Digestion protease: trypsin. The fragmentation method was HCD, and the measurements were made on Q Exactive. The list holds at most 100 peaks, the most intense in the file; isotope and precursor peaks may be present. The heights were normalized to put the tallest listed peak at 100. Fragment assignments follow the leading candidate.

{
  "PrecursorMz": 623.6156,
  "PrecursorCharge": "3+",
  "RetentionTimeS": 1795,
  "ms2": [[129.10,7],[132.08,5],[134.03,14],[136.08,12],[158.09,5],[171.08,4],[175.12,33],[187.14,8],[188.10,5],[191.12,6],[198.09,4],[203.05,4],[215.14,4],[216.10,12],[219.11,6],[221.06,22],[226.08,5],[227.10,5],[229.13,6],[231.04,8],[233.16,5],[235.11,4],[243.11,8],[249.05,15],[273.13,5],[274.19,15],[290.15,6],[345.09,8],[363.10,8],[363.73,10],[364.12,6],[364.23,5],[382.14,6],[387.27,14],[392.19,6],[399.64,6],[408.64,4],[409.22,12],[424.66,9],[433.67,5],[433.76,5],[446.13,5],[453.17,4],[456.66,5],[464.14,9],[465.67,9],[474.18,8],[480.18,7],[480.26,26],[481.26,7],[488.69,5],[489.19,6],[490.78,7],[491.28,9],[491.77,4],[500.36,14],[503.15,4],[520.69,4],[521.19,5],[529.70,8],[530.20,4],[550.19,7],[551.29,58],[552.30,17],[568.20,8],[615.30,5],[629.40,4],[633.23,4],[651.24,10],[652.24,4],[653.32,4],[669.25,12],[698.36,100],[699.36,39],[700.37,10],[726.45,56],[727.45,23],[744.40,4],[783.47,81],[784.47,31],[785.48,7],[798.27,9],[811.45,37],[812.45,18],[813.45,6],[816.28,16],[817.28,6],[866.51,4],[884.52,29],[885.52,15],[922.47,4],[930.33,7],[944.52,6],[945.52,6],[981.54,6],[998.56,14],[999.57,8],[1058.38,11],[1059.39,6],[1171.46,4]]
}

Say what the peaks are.
175.12  y1
409.22  y3
480.26  y4
551.29  y5
698.36  y6
811.45  y7
382.14  b3
453.17  b4
568.20  b5
669.25  b6
816.28  b7
408.64  b7++
930.33  b8
465.67  b8++
1058.38  b9
529.70  b9++
1171.46  b10
158.09  y1-NH3
229.13  y2-NH3
392.19  y3-NH3
922.47  y8-NH3
364.12  b3-H2O
550.19  b5-H2O
651.24  b6-H2O
798.27  b7-H2O
399.64  b7-H2O++
456.66  b8-H2O++
520.69  b9-H2O++
521.19  b9-NH3++
191.12  int(FA-CO)
219.11  int(FA)
235.11  int(AY)
243.11  int(NQ)
290.15  int(FAA)
136.08  imm(Y)
481.26  y4 iso1
530.20  b9++ iso1
552.30  y5 iso1
652.24  b6-H2O iso1
699.36  y6 iso1
700.37  y6 iso2
812.45  y7 iso1
813.45  y7 iso2
817.28  b7 iso1
1059.39  b9 iso1

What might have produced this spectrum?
{"EDHADTM(+15.99)NQLFAAYAR": "secure"}